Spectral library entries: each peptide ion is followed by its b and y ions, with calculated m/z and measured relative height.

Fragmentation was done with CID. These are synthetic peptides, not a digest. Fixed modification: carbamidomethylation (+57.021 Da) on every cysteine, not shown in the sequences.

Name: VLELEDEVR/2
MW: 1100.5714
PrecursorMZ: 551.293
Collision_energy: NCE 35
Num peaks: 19
175.119 3 y1
213.160 28 b2
274.187 7 y2
324.153 2 y5^2
342.202 20 b3
380.695 1 y6^2
403.230 5 y3
445.217 7 y7^2
455.286 13 b4
501.759 8 y8^2
518.257 22 y4
584.329 9 b5
647.299 38 y5
699.356 3 b6
760.384 47 y6
828.399 4 b7
889.426 100 y7
927.467 6 b8
1002.510 4 y8

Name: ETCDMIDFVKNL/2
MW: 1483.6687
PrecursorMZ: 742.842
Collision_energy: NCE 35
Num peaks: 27
231.098 1 b2
246.145 25 y2
368.205 1 y6^2
374.240 100 y3
391.128 2 b3
473.308 29 y4
490.268 14 y8^2
506.155 4 b4
547.781 1 y9^2
620.273 53 b10^2
620.377 53 y5
627.797 23 y10^2
637.196 12 b5
677.294 62 b11^2
678.320 19 y11^2
735.404 69 y6
750.280 8 b6
848.488 36 y7
865.307 18 b7
979.528 12 y8
1012.375 17 b8
1094.555 47 y9
1111.443 97 b9
1239.538 35 b10
1254.586 7 y10
1353.581 3 b11
1355.633 5 y11

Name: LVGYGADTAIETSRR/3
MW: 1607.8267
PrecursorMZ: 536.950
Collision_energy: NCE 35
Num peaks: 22
175.119 1 y1
213.160 97 b2
260.154 1 y4^2
270.181 10 b3
331.220 2 y2
416.735 1 y7^2
418.252 1 y3
433.245 14 b4
467.259 10 y8^2
490.266 2 b5
519.300 2 y4
524.773 7 y9^2
560.291 11 y10^2
561.303 6 b6
588.802 100 y11^2
648.342 1 y5
670.334 35 y12^2
676.330 1 b7
717.865 2 b14^2
748.379 96 y14^2
933.511 1 y8
1090.542 1 b11

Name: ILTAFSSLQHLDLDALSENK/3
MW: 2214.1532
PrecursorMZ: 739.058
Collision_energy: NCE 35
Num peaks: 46
227.175 3 b2
261.156 1 y2
328.223 2 b3
331.179 1 y6^2
390.198 2 y3
399.260 1 b4
445.235 2 y8^2
477.230 7 y4
502.748 1 y9^2
546.329 4 b5
549.801 1 b10^2
559.290 1 y10^2
590.314 5 y5
606.343 3 b11^2
627.820 5 y11^2
633.361 2 b6
661.352 4 y6
663.856 10 b12^2
691.849 2 y12^2
720.393 7 b7
720.398 7 b13^2
748.391 2 y13^2
776.378 5 y7
777.912 3 b14^2
791.907 5 y14^2
813.430 6 b15^2
833.477 2 b8
835.423 20 y15^2
869.972 5 b16^2
889.463 5 y8
908.957 27 y16^2
913.488 3 b17^2
944.476 15 y17^2
961.535 1 b9
978.010 1 b18^2
995.000 100 y18^2
1004.490 5 y9
1035.031 1 b19^2
1051.542 5 y19^2
1098.594 1 b10
1117.573 1 y10
1254.632 1 y11
1326.705 1 b12
1439.789 1 b13
1625.853 1 b15
1738.937 1 b16

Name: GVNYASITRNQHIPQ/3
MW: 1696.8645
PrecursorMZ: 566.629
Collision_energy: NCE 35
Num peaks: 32
244.129 11 y2
271.140 5 b3
357.213 1 y3
368.690 1 y6^2
434.203 8 b4
446.741 5 y7^2
481.756 3 b9^2
494.272 1 y4
497.265 7 y8^2
505.241 5 b5
538.778 1 b10^2
553.807 8 y9^2
592.273 2 b6
597.323 24 y10^2
602.807 1 b11^2
622.331 1 y5
632.841 46 y11^2
671.337 1 b12^2
705.357 3 b7
714.373 46 y12^2
727.879 26 b13^2
736.374 3 y6
771.395 100 y13^2
776.405 5 b14^2
806.404 1 b8
892.475 1 y7
962.505 1 b9
993.522 1 y8
1076.548 1 b10
1106.607 1 y9
1204.607 1 b11
1264.676 1 y11

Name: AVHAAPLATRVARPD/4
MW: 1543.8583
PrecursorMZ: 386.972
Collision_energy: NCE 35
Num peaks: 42
134.045 11 y1
171.113 4 b2
190.108 1 b4^2
194.103 1 y3^2
225.627 3 b5^2
231.098 1 y2
238.473 5 y6^3
272.156 7 y7^3
274.153 28 b6^2
279.156 1 y5^2
295.835 6 y8^3
308.172 4 b3
330.194 25 b10^3
330.695 25 b7^2
333.530 1 y9^3
357.206 8 y6^2
363.217 9 b11^3
365.880 56 y10^3
366.214 56 b8^2
379.209 15 b4
386.896 1 b12^3
387.199 1 y3
407.730 12 y7^2
413.239 2 y12^3
443.249 100 y8^2
450.246 14 b5
458.236 2 y4
458.925 6 y13^3
471.281 6 b14^3
494.788 19 b10^2
499.791 28 y9^2
544.322 19 b11^2
547.299 8 b6
548.317 19 y10^2
557.304 1 y5
583.836 1 y11^2
619.354 1 y12^2
660.383 3 b7
687.884 1 y13^2
706.418 1 b14^2
713.405 1 y6
731.420 1 b8

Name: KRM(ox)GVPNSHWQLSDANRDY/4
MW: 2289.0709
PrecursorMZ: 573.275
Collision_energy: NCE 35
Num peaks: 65
182.081 11 y1
216.623 1 b3^2
227.108 1 y3^2
229.132 1 b6^3
245.134 1 b4^2
267.146 1 b7^3
284.130 1 y4^2
285.203 1 b2
294.668 23 b5^2
296.157 3 b8^3
297.108 4 y2
319.648 5 y5^2
341.843 6 b9^3
343.194 2 b6^2
377.162 3 y6^2
400.216 2 b7^2
403.870 11 b10^3
420.678 8 y7^2
432.239 6 b3
443.732 3 b8^2
446.556 100 b11^3
453.209 7 y3
477.220 6 y8^2
484.251 60 b12^3
489.260 4 b4
512.261 53 b9^2
513.261 49 b13^3
541.249 8 y9^2
551.604 61 b14^3
567.252 26 y4
568.257 3 y14^3
588.329 13 b5
601.280 1 y15^3
605.301 26 b10^2
613.297 1 b16^3
620.287 2 y16^3
634.289 13 y10^2
638.289 35 y5
665.331 18 b17^3
669.299 61 y17^3
669.330 61 b11^2
685.381 2 b6
702.818 3 y11^2
703.673 18 b18^3
721.333 6 y18^3
725.872 25 b12^2
746.334 3 y12^2
753.316 48 y6
769.388 39 b13^2
799.424 1 b7
803.356 1 y13^2
826.902 12 b14^2
840.348 53 y7
851.882 40 y14^2
862.420 2 b15^2
886.456 1 b8
901.416 1 y15^2
919.442 1 b16^2
953.432 26 y8
1023.515 1 b9
1081.491 2 y9
1081.495 2 y18^2
1267.570 1 y10
1404.629 1 y11
1491.661 1 y12